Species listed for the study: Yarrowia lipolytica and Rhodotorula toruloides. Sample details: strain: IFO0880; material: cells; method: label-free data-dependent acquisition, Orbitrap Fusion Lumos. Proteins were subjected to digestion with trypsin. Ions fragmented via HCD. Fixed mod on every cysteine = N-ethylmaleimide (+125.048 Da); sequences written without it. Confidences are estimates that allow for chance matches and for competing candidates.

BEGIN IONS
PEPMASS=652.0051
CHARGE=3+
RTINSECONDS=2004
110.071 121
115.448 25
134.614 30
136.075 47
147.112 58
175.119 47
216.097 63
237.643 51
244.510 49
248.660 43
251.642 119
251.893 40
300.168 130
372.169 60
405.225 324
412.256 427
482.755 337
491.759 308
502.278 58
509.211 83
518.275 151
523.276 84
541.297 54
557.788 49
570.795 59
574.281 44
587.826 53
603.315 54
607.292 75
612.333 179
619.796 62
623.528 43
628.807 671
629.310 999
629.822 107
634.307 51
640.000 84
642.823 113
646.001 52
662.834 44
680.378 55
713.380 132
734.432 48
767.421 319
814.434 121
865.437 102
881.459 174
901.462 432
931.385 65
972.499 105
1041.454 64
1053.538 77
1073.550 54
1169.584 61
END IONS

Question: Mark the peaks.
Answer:
mz,ion
147.112,y1
216.097,int(NT)
251.642,b4^2
300.168,b5^2
405.225,b3
412.256,y4
482.755,b9-H2O^2
491.759,b9^2
502.278,b4
518.275,b10-H2O^2
541.297,y5
570.795,b11^2
612.333,y6
629.822,y13^2
646.001,parent-H2O^3
662.834,b13-H2O^2
713.380,y7
767.421,b7
814.434,y8
881.459,b8
901.462,y9
972.499,y10
1053.538,b10
1073.550,y11
1169.584,y12-H2O

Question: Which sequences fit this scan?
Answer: RTFPPPANTASTTAEPPAK
Confidence: high

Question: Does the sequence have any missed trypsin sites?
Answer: Yes, 1; the enzyme did not cut after R1.

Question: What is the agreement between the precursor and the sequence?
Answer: The error is -1.1 ppm, given a calculated m/z of 652.0058.